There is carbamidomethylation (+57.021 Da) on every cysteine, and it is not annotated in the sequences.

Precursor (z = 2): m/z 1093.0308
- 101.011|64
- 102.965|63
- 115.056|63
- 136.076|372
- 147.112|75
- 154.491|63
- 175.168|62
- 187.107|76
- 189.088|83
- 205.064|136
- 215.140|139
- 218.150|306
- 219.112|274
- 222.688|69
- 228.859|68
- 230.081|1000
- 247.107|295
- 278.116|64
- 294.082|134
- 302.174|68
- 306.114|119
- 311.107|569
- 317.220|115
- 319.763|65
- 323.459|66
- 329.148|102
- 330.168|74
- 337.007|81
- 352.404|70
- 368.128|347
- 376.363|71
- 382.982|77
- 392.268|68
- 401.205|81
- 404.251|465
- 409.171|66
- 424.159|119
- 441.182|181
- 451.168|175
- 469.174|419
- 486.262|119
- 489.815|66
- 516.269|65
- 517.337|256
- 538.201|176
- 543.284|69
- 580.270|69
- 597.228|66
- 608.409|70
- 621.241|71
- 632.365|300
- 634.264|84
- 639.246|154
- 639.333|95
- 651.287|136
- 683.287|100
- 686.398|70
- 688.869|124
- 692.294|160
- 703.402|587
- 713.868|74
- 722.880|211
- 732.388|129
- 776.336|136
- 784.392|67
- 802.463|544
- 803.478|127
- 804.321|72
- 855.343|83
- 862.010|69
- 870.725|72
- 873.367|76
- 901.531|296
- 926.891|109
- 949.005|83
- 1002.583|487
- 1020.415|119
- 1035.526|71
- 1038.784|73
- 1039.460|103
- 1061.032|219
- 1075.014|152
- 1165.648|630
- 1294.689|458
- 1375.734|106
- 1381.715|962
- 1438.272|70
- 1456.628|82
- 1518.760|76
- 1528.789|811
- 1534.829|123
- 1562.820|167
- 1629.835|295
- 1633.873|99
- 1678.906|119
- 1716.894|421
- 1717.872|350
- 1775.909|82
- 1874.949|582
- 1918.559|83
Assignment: YM[Oxidation]GTSTFSEYTVVADISVAK
Match confidence: 0.90
Elemental formula: C97H149N21O34S
Intensity explained: 59%
Source protein: Alcohol dehydrogenase class-3 (ADH5, P11766)
Position in protein: 140-159
Taxon: Homo sapiens
Observed mass: 2184.047 Da
Order not fixed by the main ion series: Y1-M2
What each peak is: immonium Y at 136.08; y1 at 147.11; int SV at 187.11; int TS at 189.09; int M[Oxidation]G at 205.06; y2 at 218.15; b2-CH4SO at 247.11; int M[Oxidation]GT at 306.11; b2 at 311.11; y3 at 317.22; b3 at 368.13; y4 at 404.25; a4 at 441.18; b4-H2O at 451.17; b4 at 469.17; y5 at 517.34; b5-H2O at 538.20; y6 at 632.37; b6-H2O at 639.25; y12-NH3++ at 639.33; y7 at 703.40; y8 at 802.46; b7 at 804.32; y9 at 901.53; y10 at 1002.58; b9 at 1020.42; y11 at 1165.65; y12 at 1294.69; y13 at 1381.72; y14 at 1528.79; y15 at 1629.84; y16 at 1716.89; y18 at 1874.95

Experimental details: The sample was sourced from Homo sapiens. Fragmented by HCD.